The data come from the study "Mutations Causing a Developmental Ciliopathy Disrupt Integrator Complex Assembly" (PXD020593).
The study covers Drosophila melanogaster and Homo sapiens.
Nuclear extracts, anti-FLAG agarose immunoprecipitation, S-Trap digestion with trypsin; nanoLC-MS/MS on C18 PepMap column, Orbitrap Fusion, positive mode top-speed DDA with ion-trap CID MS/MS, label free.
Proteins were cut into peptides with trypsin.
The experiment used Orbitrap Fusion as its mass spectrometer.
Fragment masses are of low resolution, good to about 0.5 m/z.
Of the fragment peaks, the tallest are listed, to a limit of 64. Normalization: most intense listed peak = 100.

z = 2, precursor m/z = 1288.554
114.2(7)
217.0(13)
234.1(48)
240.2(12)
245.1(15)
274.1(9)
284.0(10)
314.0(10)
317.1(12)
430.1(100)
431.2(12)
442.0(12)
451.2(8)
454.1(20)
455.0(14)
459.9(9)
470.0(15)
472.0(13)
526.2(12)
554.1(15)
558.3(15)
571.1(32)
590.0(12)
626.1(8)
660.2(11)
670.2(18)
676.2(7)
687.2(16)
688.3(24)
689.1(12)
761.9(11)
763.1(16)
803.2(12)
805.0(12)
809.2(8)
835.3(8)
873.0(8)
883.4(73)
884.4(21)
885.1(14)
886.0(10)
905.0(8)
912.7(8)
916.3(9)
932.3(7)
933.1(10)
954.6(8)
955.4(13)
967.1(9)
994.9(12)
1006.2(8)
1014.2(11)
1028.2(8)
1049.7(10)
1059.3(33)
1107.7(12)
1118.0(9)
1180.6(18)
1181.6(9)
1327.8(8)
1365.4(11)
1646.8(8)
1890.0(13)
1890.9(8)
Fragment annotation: y2 = 234.1, y4 = 430.1, y5 = 558.3, y6 = 687.2, y8 = 883.4, y9 = 954.6, y12 = 1327.8, y19²⁺ = 1059.3, y22²⁺ = 1180.6, b2 = 217.0, b3 = 274.1, b5 = 459.9, b7 = 688.3, b8 = 803.2, b9 = 932.3, b5-H2O = 442.0, b6-H2O = 571.1, a4 = 317.1, a7 = 660.2, b7-H2O or y6-NH3 = 670.2, y4+i = 431.2, y8+i = 884.4
First choice: SEGADEVDESDDDEEAPVEKPVSK
Confidence in the match: near certain
Modifications: none; Elemental formula: C104H162N26O50; Theoretical neutral mass: 2575.0933 Da; Intensity explained: 53%; Bonds covered: 13 of 23; From protein: DNA-binding protein modulo (mod, P13469); Residues: 120-143; Neutral mass: 2575.093 Da; Order not fixed by the main ion series: S1-E2, A4-D5, E6-V7, S10-D12, D13-E15, P17-V18, P21-V22, S23-K24